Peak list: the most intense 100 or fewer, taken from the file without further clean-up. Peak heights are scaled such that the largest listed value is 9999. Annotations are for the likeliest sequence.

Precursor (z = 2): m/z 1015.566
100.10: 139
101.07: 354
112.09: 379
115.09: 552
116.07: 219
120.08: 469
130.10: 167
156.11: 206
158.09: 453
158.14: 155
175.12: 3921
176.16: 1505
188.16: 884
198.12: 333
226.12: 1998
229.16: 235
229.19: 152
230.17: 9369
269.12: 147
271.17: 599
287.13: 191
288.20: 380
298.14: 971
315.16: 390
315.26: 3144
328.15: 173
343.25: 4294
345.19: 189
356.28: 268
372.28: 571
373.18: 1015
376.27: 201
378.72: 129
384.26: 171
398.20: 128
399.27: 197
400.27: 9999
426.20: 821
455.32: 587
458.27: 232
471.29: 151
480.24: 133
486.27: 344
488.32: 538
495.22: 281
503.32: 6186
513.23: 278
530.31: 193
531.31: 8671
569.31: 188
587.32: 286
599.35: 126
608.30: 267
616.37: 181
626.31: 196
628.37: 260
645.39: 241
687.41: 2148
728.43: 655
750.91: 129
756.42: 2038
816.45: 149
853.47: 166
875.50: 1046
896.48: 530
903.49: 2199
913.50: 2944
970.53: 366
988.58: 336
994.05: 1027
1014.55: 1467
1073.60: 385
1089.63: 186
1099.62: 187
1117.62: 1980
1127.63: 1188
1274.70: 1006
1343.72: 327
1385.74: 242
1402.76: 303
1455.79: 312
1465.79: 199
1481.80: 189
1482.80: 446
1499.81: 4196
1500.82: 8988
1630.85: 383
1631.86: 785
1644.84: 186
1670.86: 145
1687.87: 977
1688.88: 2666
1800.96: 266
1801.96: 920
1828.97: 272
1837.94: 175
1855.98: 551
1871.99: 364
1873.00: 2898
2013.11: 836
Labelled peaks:
- 175.12: y1 +R
- 288.20: y2 +L
- 488.32: y4 +SL
- 616.37: y5 +Q
- 687.41: y6 +A
- 816.45: y7 +E
- 913.50: y8 +P
- 1127.63: y10 +LT
- 1274.70: y11 +F
- 1402.76: y12 +Q
- 1499.81: y13 +P
- 1630.85: y14 +M
- 1687.87: y15 +G
- 343.25: b1 +(tmt)-L
- 400.27: b2 +G
- 531.31: b3 +M
- 628.37: b4 +P
- 756.42: b5 +Q
- 903.49: b6 +F
- 1117.62: b8 +LT
- 1343.72: b10 +PE
- 158.09: y1-NH3
- 271.17: y2-NH3
- 384.26: y3-NH3
- 471.29: y4-NH3
- 599.35: y5-NH3
- 896.48: y8-NH3
- 1385.74: y12-NH3
- 1481.80: y13-H2O
- 1670.86: y15-NH3
- 1099.62: b8-H2O
- 315.26: a1
- 372.28: a2
- 503.32: a3
- 728.43: a5
- 875.50: a6
- 1089.63: a8
- 198.12: int(PQ-CO)
- 226.12: int(PQ)
- 269.12: int(AQS-H2O)
- 287.13: int(AQS)
- 298.14: int(PEA)
- 328.15: int(TPE)
- 373.18: int(PQF)
- 426.20: int(PEAQ)
- 486.27: int(PQFL)
- 513.23: int(PEAQS)
- 587.32: int(PQFLT)
- 626.31: int(PEAQSL)
- 101.07: immonium Q
- 112.09: immonium R-NH3
- 120.08: immonium F
- 230.17: cleaved tag
Sequence: (tmt)-LGMPQFLTPEAQSLLR (0.99)
Modified residues: a TMT 6/10/11-plex tag on the N-terminus
Formula: C89[13C]4H153N22[15N]O25S
Calculated monoisotopic mass: 2029.1233 Da
Matched intensity: 72%
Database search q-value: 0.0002
From protein: non-specific serine/threonine protein kinase (NEMVEDRAFT_v1g135493, A7SWM6)
Location: 225-240
Order not fixed by the main ion series: L7-T8, S13-L14

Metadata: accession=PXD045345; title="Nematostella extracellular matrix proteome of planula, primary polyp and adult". Source species: Nematostella vectensis. The sample: material: decellularized mesoglea (extracellular matrix). Peptides were generated by digestion with trypsin. Mass spectrometer: Q Exactive.